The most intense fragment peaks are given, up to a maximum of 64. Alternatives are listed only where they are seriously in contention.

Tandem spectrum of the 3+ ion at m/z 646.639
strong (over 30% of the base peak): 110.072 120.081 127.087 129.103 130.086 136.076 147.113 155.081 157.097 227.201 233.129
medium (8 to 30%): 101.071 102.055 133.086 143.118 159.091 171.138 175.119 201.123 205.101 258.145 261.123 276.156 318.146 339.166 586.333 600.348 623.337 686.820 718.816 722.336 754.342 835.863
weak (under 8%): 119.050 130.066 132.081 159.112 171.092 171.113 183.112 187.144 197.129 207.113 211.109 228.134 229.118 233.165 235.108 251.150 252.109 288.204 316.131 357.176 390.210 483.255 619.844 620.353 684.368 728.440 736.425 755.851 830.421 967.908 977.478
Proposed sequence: LGPYAGDM[+15.9949]EDHLSFLEK
Reliability: firm, 98%
Mods: oxidation on M8
Theoretical neutral mass: 1936.8877 Da
Cleavages seen: 7 of 16
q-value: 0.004
Organism: Canis lupus
Order not fixed by the main ion series: L1-G2, P3-Y4, G6-H11, S13-L15
What each peak is: 120.081 -> immonium F, 129.103 -> y1-18, 136.076 -> immonium Y, 110.072 -> immonium H, 147.113 -> y1, 130.086 -> y1-17, 754.342 -> y13^2, 258.145 -> y2-18, 623.337 -> y5, 276.156 -> y2, 102.055 -> immonium E, 718.816 -> y12^2, 686.820 -> y12-64^2, 143.118 -> a2, 318.146 -> internal GPY, 171.113 -> b2, 736.425 -> y6, 130.066 -> y2-17^2

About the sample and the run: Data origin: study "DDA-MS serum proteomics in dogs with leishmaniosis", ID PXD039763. Derived from Canis lupus familiaris. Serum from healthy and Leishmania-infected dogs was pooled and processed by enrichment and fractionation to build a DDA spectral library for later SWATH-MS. Recorded for this sample: material: serum; extract: SCX elution 100 mM NH4HCO3. Digest: trypsin. Instrument of acquisition: Q Exactive.